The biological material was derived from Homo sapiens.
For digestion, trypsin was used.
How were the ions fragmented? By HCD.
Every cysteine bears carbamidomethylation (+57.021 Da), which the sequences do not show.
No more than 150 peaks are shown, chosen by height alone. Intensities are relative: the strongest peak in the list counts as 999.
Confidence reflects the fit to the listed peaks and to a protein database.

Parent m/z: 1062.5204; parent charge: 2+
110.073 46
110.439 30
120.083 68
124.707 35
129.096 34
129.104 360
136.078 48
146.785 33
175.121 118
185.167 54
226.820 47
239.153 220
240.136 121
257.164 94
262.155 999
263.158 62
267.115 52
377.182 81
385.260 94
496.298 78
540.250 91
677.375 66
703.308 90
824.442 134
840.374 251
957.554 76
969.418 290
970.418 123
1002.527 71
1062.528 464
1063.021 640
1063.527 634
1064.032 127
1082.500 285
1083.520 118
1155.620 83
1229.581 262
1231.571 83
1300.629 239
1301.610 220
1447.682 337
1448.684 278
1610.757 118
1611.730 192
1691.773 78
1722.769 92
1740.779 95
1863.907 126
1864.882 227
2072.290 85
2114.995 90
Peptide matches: {"KQKEYFAFIEHYYDSR": 0.99}
PTMs: none
Molecular formula: C100H138N24O28
Monoisotopic mass: 2123.0112 Da
Precursor mass error: +7.1 ppm
Share of listed intensity explained: 73%
Protein match: TBC1 domain family member 22A (TBC1D22A, Q8WUA7)
Protein's organism: Homo sapiens
Measured neutral mass: 2123.026 Da
Residues the ladder does not order: K1-Q2
Annotated peaks: 262.16 [y2+] | 1063.02 [precursor++ isotope] | 1063.53 [precursor++ 2nd isotope] | 1062.53 [precursor++] | 1447.68 [y11+] | 969.42 [y7+] | 1082.50 [y8+] | 1448.68 [y11+ isotope] | 1229.58 [y9+] | 840.37 [y6+] | 239.15 [b2-H2O+] | 824.44 [b6+] | 1064.03 [precursor++ 3rd isotope] | 970.42 [y7+ isotope] | 240.14 [b2-NH3+] | 1610.76 [y12+] | 175.12 [y1+] | 385.26 [b3+] | 257.16 [b2+] | 1722.77 [y13-NH3+] | 540.25 [y4+] | 703.31 [y5+] | 1155.62 [b9+] | 377.18 [y3+] | 496.30 [b4-H2O+] | 120.08 [Imm-F] | 677.38 [b5+] | 263.16 [y2+ isotope] | 136.08 [Imm-Y] | 110.07 [Imm-H]